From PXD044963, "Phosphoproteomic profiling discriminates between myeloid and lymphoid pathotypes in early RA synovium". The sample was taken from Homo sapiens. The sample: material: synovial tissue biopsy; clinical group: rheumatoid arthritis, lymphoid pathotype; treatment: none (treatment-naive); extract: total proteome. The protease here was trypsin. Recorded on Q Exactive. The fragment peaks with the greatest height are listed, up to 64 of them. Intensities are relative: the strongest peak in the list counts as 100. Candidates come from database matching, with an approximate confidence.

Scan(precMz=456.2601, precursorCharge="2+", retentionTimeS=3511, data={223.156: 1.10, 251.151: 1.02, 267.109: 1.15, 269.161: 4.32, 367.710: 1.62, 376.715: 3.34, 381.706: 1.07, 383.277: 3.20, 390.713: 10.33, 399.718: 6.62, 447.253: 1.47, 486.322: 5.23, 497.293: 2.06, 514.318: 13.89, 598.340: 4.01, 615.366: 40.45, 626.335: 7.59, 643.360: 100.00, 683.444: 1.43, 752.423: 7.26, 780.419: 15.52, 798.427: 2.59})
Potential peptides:
1. RILMEHI (95%)
Calculated mass: 910.5059 Da | Share of listed intensity explained: 91% | Protein match: Large ribosomal subunit protein eL19 (RPL19, P84098) | Precursor neutral mass: 910.506 Da
Fragment assignments: 251.151 y2-H2O+, 267.109 EH internal, 269.161 y2+, 381.706 b6-H2O++, 383.277 b3+, 390.713 b6++, 447.253 precursor-H2O++, 486.322 a4+, 497.293 b4-NH3+, 514.318 b4+, 615.366 a5+, 626.335 b5-NH3+, 643.360 b5+, 752.423 a6+, 780.419 b6+